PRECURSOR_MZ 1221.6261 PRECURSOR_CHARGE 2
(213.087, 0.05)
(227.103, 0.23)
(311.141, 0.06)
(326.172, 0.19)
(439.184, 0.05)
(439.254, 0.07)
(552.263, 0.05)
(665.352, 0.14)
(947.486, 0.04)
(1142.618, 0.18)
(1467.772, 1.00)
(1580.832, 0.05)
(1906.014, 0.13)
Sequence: YFPEPDLLPVEPSAELVEELR [0.90]
Modified residues: none | Cleavages seen: 5 of 20 | Neutral mass: 2441.238 Da
Fragment annotation: y13 = 1467.77, int. PE = 227.10, int. PDL = 326.17, y10 = 1142.62, int. PEPDLL = 665.35, y17 = 1906.01, int. PDLL = 439.25, b2 = 311.14, int. PD = 213.09, int. PEPDL = 552.26, y14 = 1580.83, int. PEPD = 439.18

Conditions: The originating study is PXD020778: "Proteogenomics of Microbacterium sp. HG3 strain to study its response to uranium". Species of origin: Microbacterium sp. Sample conditions: strain: HG3. Digestion was done with trypsin. What were the spectra measured on? Q Exactive HF.